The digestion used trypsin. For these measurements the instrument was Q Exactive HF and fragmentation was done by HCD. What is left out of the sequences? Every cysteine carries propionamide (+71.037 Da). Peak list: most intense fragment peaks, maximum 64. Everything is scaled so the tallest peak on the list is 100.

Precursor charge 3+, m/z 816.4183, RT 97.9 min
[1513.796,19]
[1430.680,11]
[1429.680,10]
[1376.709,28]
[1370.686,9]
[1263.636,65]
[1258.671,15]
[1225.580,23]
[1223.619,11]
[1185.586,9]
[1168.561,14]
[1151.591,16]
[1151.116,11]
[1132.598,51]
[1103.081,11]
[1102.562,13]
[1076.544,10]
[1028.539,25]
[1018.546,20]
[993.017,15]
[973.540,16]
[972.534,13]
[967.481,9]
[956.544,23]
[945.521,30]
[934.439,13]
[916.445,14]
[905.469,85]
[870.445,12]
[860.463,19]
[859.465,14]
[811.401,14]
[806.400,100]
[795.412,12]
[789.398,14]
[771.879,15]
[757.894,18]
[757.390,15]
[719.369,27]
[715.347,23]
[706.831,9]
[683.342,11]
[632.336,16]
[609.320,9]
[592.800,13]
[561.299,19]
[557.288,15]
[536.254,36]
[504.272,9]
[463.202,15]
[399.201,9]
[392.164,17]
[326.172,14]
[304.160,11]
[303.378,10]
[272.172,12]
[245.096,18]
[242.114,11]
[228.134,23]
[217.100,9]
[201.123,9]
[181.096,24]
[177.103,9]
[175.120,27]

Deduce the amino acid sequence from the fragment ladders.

With m/z 816.4183 and charge 3+, the precursor has a neutral mass of 2446.233 Da.

For the y series, read from the C-terminus and start from water plus a proton (19.018):
y1 175.120: +156.102 = R
y2 304.160: +129.040 = E
y4 504.272: +200.112 = a gap (could be L/I + S, or T + V, in either order)
y5 561.299: +57.027 = G
y6 632.336: +71.037 = A
y7 719.369: +87.033 = S
y8 806.400: +87.031 = S
y9 905.469: +99.069 = V
y10 1018.546: +113.077 = L/I
y11 1132.598: +114.052 = N
y12 1263.636: +131.038 = M
y13 1376.709: +113.073 = L/I
Last y ion to whole peptide (MH+): 1070.53 = a stretch of undetermined residues

b-ion series, N-terminus onward, starting at 1.007 (a proton):
b2 245.096: +244.089 = a gap (could be D + E, or M(+15.99) + P, in either order)
b3 392.164: +147.068 = F
b4 463.202: +71.038 = A
b(n) 934.439: +471.237 = a stretch of undetermined residues
b(n) 1429.680: +495.241 = a stretch of undetermined residues

Given the precursor mass, the b ion at 934.439 and the y ion at 1376.709 break bonds that are 137.10 apart: H

Reading, N- to C-terminus: <gap 244.089>FA<gap 471.237>HLMNLVSSAG<gap 200.112>ER (unresolved stretches are given as masses). Read L as L or I.

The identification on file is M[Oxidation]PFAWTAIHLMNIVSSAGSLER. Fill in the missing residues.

The gap of 244.089 is M[Oxidation]P, calculated 244.088.
The gap of 471.237 is WTAI, calculated 471.248.
The gap of 200.112 is SL, calculated 200.116.
The whole peptide comes to 2446.214 Da, against 2446.233 measured.

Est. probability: 0.99
Peak assignments: y1 = 175.120, b2-CH4SO = 181.096, internal SL = 201.123, a2 = 217.100, internal NI = 228.134, b2 = 245.096, y2 = 304.160, b3 = 392.164, b4-CH4SO = 399.201, b4 = 463.202, y4 = 504.272, b9 2+ = 536.254, y5 = 561.299, b10 2+ = 592.800, y6 = 632.336, b12-NH3 2+ = 706.831, b12 2+ = 715.347, y7 = 719.369, y14 2+ = 757.390, y14 2+ isotope = 757.894, b13 2+ = 771.879, y8 = 806.400, b8-CH4SO = 870.445, y9 = 905.469, b8-H2O = 916.445, b8 = 934.439, y18 2+ = 993.017, y10 = 1018.546, y19 2+ = 1028.539, y11 = 1132.598, y12 = 1263.636, y13 = 1376.709, b12 = 1429.680, b12 isotope = 1430.680, y14 = 1513.796